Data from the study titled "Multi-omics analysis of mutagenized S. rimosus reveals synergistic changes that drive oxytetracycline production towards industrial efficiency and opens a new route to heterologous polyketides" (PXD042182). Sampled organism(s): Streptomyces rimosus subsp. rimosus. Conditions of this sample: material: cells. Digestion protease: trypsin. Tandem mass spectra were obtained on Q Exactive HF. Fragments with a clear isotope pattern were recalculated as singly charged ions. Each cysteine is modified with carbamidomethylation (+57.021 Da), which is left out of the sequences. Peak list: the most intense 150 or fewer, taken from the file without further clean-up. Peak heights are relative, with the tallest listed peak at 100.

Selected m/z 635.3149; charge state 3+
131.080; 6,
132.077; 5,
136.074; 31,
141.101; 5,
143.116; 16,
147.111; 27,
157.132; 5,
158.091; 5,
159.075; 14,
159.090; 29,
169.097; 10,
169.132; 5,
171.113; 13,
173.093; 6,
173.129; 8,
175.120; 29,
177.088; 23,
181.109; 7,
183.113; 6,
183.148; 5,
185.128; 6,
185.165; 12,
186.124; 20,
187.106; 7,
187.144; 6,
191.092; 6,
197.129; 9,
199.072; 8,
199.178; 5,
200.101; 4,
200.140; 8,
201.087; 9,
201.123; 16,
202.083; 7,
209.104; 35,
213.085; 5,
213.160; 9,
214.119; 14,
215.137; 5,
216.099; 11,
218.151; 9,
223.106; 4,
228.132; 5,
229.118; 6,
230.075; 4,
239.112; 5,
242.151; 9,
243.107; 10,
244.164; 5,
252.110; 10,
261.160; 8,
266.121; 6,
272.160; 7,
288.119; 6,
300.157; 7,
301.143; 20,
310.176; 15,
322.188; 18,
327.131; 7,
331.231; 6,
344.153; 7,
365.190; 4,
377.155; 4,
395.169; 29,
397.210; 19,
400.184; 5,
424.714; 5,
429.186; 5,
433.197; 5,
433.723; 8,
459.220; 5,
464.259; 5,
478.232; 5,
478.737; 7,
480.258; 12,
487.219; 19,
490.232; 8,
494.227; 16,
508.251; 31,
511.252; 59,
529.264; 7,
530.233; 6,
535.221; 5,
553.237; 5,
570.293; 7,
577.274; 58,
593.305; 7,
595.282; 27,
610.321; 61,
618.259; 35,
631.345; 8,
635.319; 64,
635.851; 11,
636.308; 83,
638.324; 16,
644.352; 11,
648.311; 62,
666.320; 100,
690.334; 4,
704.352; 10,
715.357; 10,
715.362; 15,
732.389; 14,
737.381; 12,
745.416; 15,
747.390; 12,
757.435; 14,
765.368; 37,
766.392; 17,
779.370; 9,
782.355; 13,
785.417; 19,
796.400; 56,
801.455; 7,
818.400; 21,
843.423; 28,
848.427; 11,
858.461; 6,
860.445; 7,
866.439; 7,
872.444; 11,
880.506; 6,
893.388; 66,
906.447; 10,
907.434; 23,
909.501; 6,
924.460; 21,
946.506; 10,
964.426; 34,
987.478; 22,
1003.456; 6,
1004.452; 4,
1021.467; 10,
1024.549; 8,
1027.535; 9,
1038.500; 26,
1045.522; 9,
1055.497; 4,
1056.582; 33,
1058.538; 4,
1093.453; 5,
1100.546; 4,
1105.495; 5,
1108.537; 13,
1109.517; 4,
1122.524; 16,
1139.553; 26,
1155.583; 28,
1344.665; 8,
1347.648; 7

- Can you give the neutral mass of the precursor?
  The neutral mass is 1902.923 Da, from (m/z − 1.00728) × 3.

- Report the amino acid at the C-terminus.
  Residue: lysine (K).

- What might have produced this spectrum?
  HAGEISAVTNQWVNSYK 99%

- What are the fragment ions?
  - 147.111: y1
- 310.176: y2
- 397.210: y3
- 511.252: y4
- 610.321: y5
- 796.400: y6
- 924.460: y7
- 1038.500: y8
- 1139.553: y9
- 848.427: y15++
- 209.104: b2
- 266.121: b3
- 395.169: b4
- 508.251: b5
- 595.282: b6
- 666.320: b7
- 866.439: b9
- 433.723: b9++
- 1108.537: b11
- 494.227: y4-NH3
- 779.370: y6-NH3
- 906.447: y7-H2O
- 907.434: y7-NH3
- 1021.467: y8-NH3
- 1122.524: y9-NH3
- 690.334: y12-NH3++
- 191.092: b2-H2O
- 377.155: b4-H2O
- 577.274: b6-H2O
- 648.311: b7-H2O
- 747.390: b8-H2O
- 424.714: b9-H2O++
- 181.109: a2
- 480.258: a5
- 638.324: a7
- 635.319: prec+++
- 131.080: int(SA-CO)
- 143.116: int(AV-CO)
- 159.075: int(SA)
- 171.113: int(AV)
- 173.129: int(IS-CO)
- 183.113: int(IS-H2O)
- 186.124: int(VN-CO)
- 201.123: int(IS)
- 202.083: int(NS)
- 214.119: int(VN)
- 216.099: int(TN)
- 243.107: int(NQ)
- 272.160: int(ISA)
- 300.157: int(GEI)
- 429.186: int(NQW)
- 530.233: int(TNQW)
- 136.074: imm Y
- 159.090: imm W